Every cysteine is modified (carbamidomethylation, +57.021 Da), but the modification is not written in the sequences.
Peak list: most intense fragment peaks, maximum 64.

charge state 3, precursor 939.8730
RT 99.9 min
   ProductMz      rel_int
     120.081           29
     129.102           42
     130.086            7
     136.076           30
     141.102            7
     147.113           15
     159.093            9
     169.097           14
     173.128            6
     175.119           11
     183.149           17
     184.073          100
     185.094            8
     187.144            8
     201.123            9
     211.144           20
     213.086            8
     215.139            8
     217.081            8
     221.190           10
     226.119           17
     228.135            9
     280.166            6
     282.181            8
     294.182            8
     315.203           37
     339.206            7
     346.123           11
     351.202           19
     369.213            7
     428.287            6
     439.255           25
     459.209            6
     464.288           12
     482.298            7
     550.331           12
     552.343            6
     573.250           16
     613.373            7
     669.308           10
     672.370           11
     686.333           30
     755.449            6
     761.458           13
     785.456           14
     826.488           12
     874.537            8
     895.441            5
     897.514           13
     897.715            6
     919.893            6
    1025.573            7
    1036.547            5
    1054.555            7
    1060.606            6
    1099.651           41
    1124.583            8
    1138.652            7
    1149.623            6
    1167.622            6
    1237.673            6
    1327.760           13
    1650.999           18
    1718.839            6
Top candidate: TDELNIPALSIPLIDLPQIGLYIPAK
Chance of being right: 99%
Modifications: none | Elemental formula: C132H217N29O38 | Calculated mass: 2816.5939 Da | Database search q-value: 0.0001 | Protein match: Apolipoprotein Ba (apoba, A0A8C4DSJ0) | Protein positions: 1284-1309 | Taxon: Dicentrarchus labrax | Residues the ladder does not order: T1-D2, P7-S10, P12-I14, D15-L16, P17-Q18, G20-Y22, P24-A25
Fragment matches:
* 129.102 = y1-H2O
* 130.086 = y1-NH3
* 136.076 = Imm-Y
* 147.113 = y1
* 201.123 = y2-NH3
* 217.081 = b2
* 282.181 = int. IPA
* 315.203 = y3
* 346.123 = b3
* 369.213 = int. PALS
* 428.287 = y4
* 439.255 = int. PLID
* 459.209 = b4
* 482.298 = int. PALSI
* 550.331 = y10²⁺
* 573.250 = b5
* 669.308 = b6-NH3
* 672.370 = int. PQIGLY
* 686.333 = b6
* 761.458 = y7
* 874.537 = y8
* 1036.547 = b10-H2O
* 1054.555 = b10
* 1099.651 = y10
* 1149.623 = b11-H2O
* 1167.622 = b11
* 1327.760 = y12
* 1650.999 = y15

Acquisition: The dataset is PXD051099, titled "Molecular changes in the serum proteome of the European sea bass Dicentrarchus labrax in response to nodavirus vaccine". The sample is from Dicentrarchus labrax. Digestion enzyme: trypsin. Data were collected on Orbitrap Exploris 480.